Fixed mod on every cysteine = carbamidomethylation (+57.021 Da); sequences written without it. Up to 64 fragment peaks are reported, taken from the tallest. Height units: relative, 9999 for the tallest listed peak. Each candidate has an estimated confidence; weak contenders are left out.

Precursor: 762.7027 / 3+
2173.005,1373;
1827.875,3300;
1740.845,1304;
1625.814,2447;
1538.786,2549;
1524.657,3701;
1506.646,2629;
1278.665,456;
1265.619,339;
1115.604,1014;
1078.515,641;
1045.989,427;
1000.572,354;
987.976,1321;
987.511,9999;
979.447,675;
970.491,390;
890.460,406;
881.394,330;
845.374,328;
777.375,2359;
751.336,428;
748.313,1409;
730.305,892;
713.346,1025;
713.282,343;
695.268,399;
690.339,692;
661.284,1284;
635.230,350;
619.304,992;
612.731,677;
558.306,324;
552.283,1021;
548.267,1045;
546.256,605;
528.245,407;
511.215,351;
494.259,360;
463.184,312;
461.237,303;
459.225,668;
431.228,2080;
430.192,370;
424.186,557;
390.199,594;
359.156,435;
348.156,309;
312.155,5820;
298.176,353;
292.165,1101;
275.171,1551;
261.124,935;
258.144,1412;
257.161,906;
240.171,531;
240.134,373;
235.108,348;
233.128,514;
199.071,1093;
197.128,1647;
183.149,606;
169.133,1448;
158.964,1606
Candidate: (+26)-LGDFSDSPYYKPISAASADQK
P(correct): 90%
Alternative assignments: none found
Modifications: an acetaldehyde adduct on the N-terminus
Theoretical neutral mass: 2285.0852 Da
Error: +0.5 ppm
Intensity explained: 75%
Bonds covered: 18 of 20
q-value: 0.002
Protein: Blue (Type 1) copper domain-containing protein (NVIE_029580, A0A060HUZ2)
Organism: Nitrososphaera viennensis
Measured neutral mass: 2285.086 Da
Fragment matches:
2173.005,1373 <unassigned>;
1827.875,3300 <y17>;
1740.845,1304 <y16>;
1625.814,2447 <y15>;
1538.786,2549 <y14>;
1524.657,3701 <unassigned>;
1506.646,2629 <unassigned>;
1278.665,456 <y12>;
1265.619,339 <unassigned>;
1115.604,1014 <y11>;
1078.515,641 <unassigned>;
1045.989,427 <unassigned>;
1000.572,354 <unassigned>;
987.976,1321 <y18(2+)>;
987.511,9999 <y10>;
979.447,675 <unassigned>;
970.491,390 <y10-17>;
890.460,406 <y9>;
881.394,330 <unassigned>;
845.374,328 <b8>;
777.375,2359 <y8>;
751.336,428 <unassigned>;
748.313,1409 <b7>;
730.305,892 <b7-18>;
713.346,1025 <unassigned>;
713.282,343 <unassigned>;
695.268,399 <unassigned>;
690.339,692 <y7>;
661.284,1284 <b6>;
635.230,350 <unassigned>;
619.304,992 <y6>;
612.731,677 <unassigned>;
558.306,324 <y11(2+)>;
552.283,1021 <int PYYK>;
548.267,1045 <y5>;
546.256,605 <b5>;
528.245,407 <b5-18>;
511.215,351 <int SPYY>;
494.259,360 <y10(2+)>;
463.184,312 <int DSPY>;
461.237,303 <y4>;
459.225,668 <b4>;
431.228,2080 <a4>;
430.192,370 <unassigned>;
424.186,557 <int PYY>;
390.199,594 <y3>;
359.156,435 <unassigned>;
348.156,309 <int SPY>;
312.155,5820 <b3>;
298.176,353 <int PIS>;
292.165,1101 <int YK>;
275.171,1551 <y2>;
261.124,935 <int PY>;
258.144,1412 <y2-17>;
257.161,906 <y2-18>;
240.171,531 <unassigned>;
240.134,373 <unassigned>;
235.108,348 <int FS>;
233.128,514 <int PY-28>;
199.071,1093 <unassigned>;
197.128,1647 <b2>;
183.149,606 <unassigned>;
169.133,1448 <a2>;
158.964,1606 <unassigned>

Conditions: Sample source (organism): Nitrososphaera viennensis EN76. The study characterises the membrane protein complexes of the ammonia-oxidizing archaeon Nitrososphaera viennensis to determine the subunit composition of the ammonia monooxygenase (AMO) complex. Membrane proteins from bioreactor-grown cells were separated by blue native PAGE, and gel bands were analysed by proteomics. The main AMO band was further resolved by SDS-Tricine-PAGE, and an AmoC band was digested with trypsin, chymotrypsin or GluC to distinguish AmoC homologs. Recorded for this sample: strain: EN76; material: membrane fraction; medium: freshwater medium with ammonium chloride and pyruvate; setting: continuous bioreactor culture; extract: n-dodecyl-beta-D-maltoside solubilised membrane proteins, gel bands. The digesting enzyme was trypsin. Acquired on Q Exactive HF. The peak lists were processed by MaxQuant, which moves fragments of known charge to their 1+ m/z.